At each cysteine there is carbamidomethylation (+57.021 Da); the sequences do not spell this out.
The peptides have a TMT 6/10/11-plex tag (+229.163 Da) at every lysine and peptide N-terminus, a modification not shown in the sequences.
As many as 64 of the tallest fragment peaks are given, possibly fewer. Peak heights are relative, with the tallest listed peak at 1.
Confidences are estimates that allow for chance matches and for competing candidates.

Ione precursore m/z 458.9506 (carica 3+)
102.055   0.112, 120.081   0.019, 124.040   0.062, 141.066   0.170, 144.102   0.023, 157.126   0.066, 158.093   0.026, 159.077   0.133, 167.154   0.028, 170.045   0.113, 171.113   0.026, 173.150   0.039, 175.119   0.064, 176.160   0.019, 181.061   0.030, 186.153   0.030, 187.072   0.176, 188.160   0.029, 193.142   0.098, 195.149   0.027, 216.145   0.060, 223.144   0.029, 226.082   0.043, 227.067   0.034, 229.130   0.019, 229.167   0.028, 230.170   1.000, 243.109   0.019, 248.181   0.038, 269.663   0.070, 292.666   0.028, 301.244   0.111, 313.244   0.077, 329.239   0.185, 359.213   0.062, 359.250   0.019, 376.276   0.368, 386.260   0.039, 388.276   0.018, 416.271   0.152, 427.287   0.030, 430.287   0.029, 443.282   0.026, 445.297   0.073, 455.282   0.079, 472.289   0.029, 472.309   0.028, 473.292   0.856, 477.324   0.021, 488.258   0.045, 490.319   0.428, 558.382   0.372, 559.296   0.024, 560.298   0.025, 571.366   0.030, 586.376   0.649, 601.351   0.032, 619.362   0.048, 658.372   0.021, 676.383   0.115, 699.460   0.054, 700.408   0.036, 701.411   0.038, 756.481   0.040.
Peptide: VSGLLGENK (very strong, 99%)
Mods: only the fixed ones
Elemental formula: C55[13C]8H109N13[15N]2O18
Calculated mass: 1373.8284 Da
Precursor mass error: +1.1 ppm
Intensity explained: 75%
Organism: Emiliania huxleyi
Precursor neutral mass: 1373.830 Da
Fragment assignments: 102.055 imm(E); 159.077 internal GE-CO; 171.113 internal GL; 187.072 internal GE; 230.170 tag ion; 301.244 a1; 329.239 b1; 359.250 y1-NH3; 376.276 y1; 388.276 a2; 416.271 b2; 445.297 a3; 455.282 b3-H2O; 472.309 y2-H2O; 473.292 b3; 490.319 y2; 558.382 a4; 586.376 b4; 601.351 y3-H2O; 619.362 y3; 658.372 y4-H2O; 676.383 y4; 699.460 b5; 756.481 b6

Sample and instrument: organism=Emiliania huxleyi. Cells sonicated in SDS buffer, FASP/on-filter tryptic digest, TMT labelling, C18 desalting; nanoLC (EASY-nLC 1000, C18, 4 h gradient) on Q Exactive HF. Cleavage enzyme: trypsin. Instrument: Q Exactive HF, HCD.